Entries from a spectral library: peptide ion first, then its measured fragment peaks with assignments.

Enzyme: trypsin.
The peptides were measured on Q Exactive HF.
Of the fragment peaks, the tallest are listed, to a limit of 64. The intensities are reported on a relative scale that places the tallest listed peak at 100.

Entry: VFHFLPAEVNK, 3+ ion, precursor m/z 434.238
(98.985 2%)
(102.056 3%) [Imm-E]
(104.054 4%)
(105.037 3%)
(110.072 13%) [Imm-H]
(111.102 1%)
(116.071 3%)
(120.081 100%) [Imm-F]
(129.102 18%) [y1-18]
(130.087 7%) [y1-17]
(136.076 9%)
(141.102 2%) [int. PA-28]
(143.118 9%)
(147.113 16%) [y1]
(169.098 2%) [int. PA]
(170.060 2%)
(173.129 2%)
(175.119 6%)
(183.113 3%)
(185.165 2%)
(199.008 2%)
(199.107 2%)
(199.181 6%)
(200.140 3%)
(201.124 2%)
(211.189 6%)
(214.118 2%) [int. VN]
(217.082 8%)
(221.130 2%)
(226.119 2%)
(233.164 32%)
(244.166 2%)
(260.197 11%)
(261.155 10%) [y2]
(285.134 7%) [int. FH]
(288.203 2%)
(298.139 6%) [int. PAE]
(308.684 13%)
(329.182 3%) [y6^2+]
(330.169 2%)
(348.121 12%)
(360.226 2%) [y3]
(384.203 11%) [b3]
(391.237 6%)
(432.201 3%) [int. FHF]
(455.734 2%)
(460.200 2%)
(461.208 3%)
(464.744 2%)
(471.256 2%) [y4-18]
(489.267 3%) [y4]
(504.269 2%)
(508.767 2%)
(531.272 3%) [b4]
(560.303 6%) [y5]
(607.311 36%)
(639.345 2%) [y6-18]
(640.320 2%)
(644.352 3%) [b5]
(657.355 7%) [y6]
(720.394 14%)
(753.379 2%)
(814.823 2%)
(988.343 2%)
P(correct): 99%

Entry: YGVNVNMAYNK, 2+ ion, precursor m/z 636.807
(101.071 14%)
(110.072 27%)
(115.087 32%)
(116.017 12%)
(120.081 31%)
(129.102 53%) [y1-18]
(130.086 10%) [y1-17]
(133.043 40%)
(136.076 100%) [Imm-Y]
(147.113 26%) [y1]
(157.097 16%)
(169.097 10%)
(175.119 12%)
(184.040 10%)
(186.123 18%)
(187.144 11%)
(189.102 8%)
(193.097 8%) [a2]
(197.092 10%)
(197.128 14%)
(199.180 9%)
(201.123 8%)
(204.134 8%)
(210.025 15%)
(214.118 47%)
(214.153 14%)
(221.092 50%) [b2]
(224.139 9%)
(226.118 30%)
(230.096 32%)
(242.150 9%)
(258.090 39%)
(261.156 19%) [y2]
(263.085 10%)
(280.111 61%)
(301.187 15%)
(308.107 15%)
(317.128 10%) [int. NMA]
(320.160 9%) [b3]
(389.184 13%)
(424.219 18%) [y3]
(467.226 8%)
(495.255 17%) [y4]
(562.297 14%)
(565.191 10%)
(601.995 8%)
(620.349 11%)
(626.297 11%) [y5]
(627.339 10%)
(675.379 18%)
(703.323 9%)
(740.338 28%) [y6]
(753.350 10%)
(760.362 27%)
(803.382 25%)
(806.411 11%)
(839.405 12%) [y7]
(902.499 9%)
(953.453 28%) [y8]
(969.477 12%)
(997.460 9%)
(1030.559 12%)
(1109.539 11%) [y10]
(1163.551 8%)
P(correct): 99%